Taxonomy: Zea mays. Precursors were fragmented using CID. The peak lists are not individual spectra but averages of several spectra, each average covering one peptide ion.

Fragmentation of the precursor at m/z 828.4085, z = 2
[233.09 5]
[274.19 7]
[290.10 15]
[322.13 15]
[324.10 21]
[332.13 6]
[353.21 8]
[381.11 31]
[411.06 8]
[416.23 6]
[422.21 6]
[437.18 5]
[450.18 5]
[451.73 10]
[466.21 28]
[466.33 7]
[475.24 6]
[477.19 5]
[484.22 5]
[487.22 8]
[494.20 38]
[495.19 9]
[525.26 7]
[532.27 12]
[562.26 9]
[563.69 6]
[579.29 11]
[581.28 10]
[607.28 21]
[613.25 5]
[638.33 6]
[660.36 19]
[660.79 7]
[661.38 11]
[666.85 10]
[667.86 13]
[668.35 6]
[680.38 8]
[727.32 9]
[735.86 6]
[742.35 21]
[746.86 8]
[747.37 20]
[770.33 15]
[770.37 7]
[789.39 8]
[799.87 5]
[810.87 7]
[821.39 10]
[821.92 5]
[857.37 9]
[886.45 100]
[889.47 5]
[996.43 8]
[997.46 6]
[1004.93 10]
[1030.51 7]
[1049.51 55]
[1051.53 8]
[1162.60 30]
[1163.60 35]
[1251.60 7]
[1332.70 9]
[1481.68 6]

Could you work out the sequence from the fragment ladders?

Precursor m/z 828.4085, charge 2+, neutral mass 1654.802 Da.

The y series is read from the C-terminus and starts from water plus a proton (19.018):
y2 274.19: +255.17 = possibly R + V
y4 532.27: +258.08 = tentatively E + E
y5 660.36: +128.09 = K
y6 789.39: +129.03 = E
y7 886.45: +97.06 = P
y8 1049.51: +163.06 = Y
y9 1162.60: +113.09 = L/I
y11 1332.70: +170.10 = possibly A + V, or G + L/I
Intact peptide (MH+) less the final y ion: 323.11 = a gap that this step does not resolve

Stepping through the b ions from the N-terminus, beginning from a proton (1.007):
b? 324.10: +323.09 = a gap that this step does not resolve
b? 381.11: +57.01 = G
b? 494.20: +113.09 = L/I
b? 607.28: +113.08 = L/I
b? 770.33: +163.05 = Y
b? 996.43: +226.10 = possibly E + P
b? 1481.68: +485.25 = a gap that this step does not resolve
What is left from the last b ion to MH+ less water: 156.12 = R

Joining the ladders at b 1481.68 and y 274.19: 99.05 = V

These singly charged ions give only part of the sequence: <323.09>GLLYPEK<258.08>VR. Read L as L or I.

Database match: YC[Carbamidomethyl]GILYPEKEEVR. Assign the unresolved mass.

323.09 = YC[Carbamidomethyl] (calculated 323.094)
258.08 = EE (calculated 258.085)
Calculated mass 1654.802 Da; observed 1654.802 Da.

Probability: 99%
Fragment annotation: 274.19 (y2); 324.10 (b2); 381.11 (b3); 466.21 (a4); 484.22 (PEKE internal); 494.20 (b4); 495.19 (b4 iso1); 525.26 (y8²⁺); 532.27 (y4); 579.29 (a5); 607.28 (b5); 638.33 (y10²⁺); 660.36 (y5); 666.85 (y11²⁺); 742.35 (a6); 746.86 (y12²⁺); 770.33 (b6); 789.39 (y6); 886.45 (y7); 996.43 (b8); 1049.51 (y8); 1162.60 (y9); 1163.60 (y9 iso1); 1332.70 (y11); 1481.68 (b12)